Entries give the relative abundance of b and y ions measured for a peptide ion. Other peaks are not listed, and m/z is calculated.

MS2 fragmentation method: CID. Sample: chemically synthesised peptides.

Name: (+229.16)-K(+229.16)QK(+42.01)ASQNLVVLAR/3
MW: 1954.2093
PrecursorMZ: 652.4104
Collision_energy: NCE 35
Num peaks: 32
246.156 2 y2
294.218 2 b1++
358.247 5 b2++
359.240 5 y3
392.756 1 y7++
443.300 23 b3++
456.785 1 y8++
458.309 11 y4
478.818 18 b4++
500.301 4 y9++
522.334 12 b5++
557.377 12 y5
586.364 19 b6++
587.428 13 b1
620.872 100 y11++
643.385 44 b7++
670.461 10 y6
684.902 2 y12++
699.927 54 b8++
715.487 7 b2
749.461 46 b9++
784.504 20 y7
798.995 47 b10++
855.538 17 b11++
885.592 3 b3
891.056 16 b12++
912.562 5 y8
956.629 3 b4
999.595 14 y9
1070.632 10 y10
1240.737 6 y11
1368.796 2 y12

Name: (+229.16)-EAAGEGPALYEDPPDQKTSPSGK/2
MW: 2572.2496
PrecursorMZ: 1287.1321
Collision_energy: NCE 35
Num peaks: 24
430.250 1 b2
501.287 2 b3
558.308 2 b4
687.351 8 b5
704.394 1 y7
744.373 4 b6
832.452 10 y8
912.462 5 b8
947.479 4 y9
1025.547 8 b9
1044.532 3 y10
1072.511 1 y21++
1141.585 100 y11
1142.053 33 b20++
1188.610 6 b10
1256.612 6 y12
1317.652 5 b11
1385.654 2 y13
1432.679 83 b12
1548.718 4 y14
1661.802 1 y15
1741.812 5 b15
1829.892 1 y17
1886.913 3 y18

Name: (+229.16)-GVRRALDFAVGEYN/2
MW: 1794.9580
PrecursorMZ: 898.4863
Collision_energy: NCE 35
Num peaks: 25
296.124 1 y2
386.260 3 b2
425.167 1 y3
482.188 3 y4
499.309 70 b7++
542.361 5 b3
572.843 3 b8++
581.257 9 y5
608.362 13 b9++
627.809 1 y11++
652.294 2 y6
657.896 13 b10++
686.407 14 b11++
698.462 10 b4
705.860 2 y12++
750.928 44 b12++
755.394 3 y13++
769.499 3 b5
799.362 32 y7
832.460 42 b13++
882.583 10 b6
997.610 100 b7
1098.510 2 y10
1144.679 1 b8
1254.611 3 y11

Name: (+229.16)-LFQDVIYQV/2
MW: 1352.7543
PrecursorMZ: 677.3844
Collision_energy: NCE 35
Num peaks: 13
246.145 8 y2
343.254 11 b1
409.208 24 y3
490.323 13 b2
522.292 7 y4
618.381 5 b3
621.361 27 y5
733.408 8 b4
832.477 23 b5
864.446 1 y7
945.561 100 b6
1011.515 4 y8
1108.624 32 b7